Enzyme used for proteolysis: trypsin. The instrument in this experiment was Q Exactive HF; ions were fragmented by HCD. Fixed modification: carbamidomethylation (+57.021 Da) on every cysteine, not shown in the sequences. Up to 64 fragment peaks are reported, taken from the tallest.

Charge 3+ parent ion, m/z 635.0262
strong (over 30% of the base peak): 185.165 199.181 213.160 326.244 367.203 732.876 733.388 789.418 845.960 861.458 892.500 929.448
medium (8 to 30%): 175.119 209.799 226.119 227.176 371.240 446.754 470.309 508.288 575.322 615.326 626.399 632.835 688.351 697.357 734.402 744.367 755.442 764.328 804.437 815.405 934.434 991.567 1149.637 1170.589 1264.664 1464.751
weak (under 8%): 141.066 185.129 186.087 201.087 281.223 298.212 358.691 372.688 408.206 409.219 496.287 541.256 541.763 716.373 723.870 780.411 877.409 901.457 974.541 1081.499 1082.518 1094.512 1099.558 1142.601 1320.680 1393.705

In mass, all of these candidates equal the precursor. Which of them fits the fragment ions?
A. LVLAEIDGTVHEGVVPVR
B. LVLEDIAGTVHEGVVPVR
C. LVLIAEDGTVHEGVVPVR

C (LVLIAEDGTVHEGVVPVR).

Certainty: confident
Fragment matches: 175.119 y(1); 185.129 int IA; 185.165 a(2); 199.181 int LI-CO; 201.087 int AE; 213.160 b(2); 227.176 int LI; 298.212 int LIA; 326.244 b(3); 371.240 y(3); 446.754 y(8)^2+; 470.309 y(4); 496.287 y(9)^2+; 575.322 y(11)^2+; 626.399 y(6); 632.835 y(12)^2+; 688.351 y(13)-H2O^2+; 697.357 y(13)^2+; 723.870 y(14)-H2O^2+; 732.876 y(14)^2+; 755.442 y(7); 780.411 y(15)-H2O^2+; 789.418 y(15)^2+; 845.960 y(16)^2+; 892.500 y(8); 974.541 y(9)-NH3; 991.567 y(9); 1149.637 y(11); 1264.664 y(12); 1393.705 y(13); 1464.751 y(14)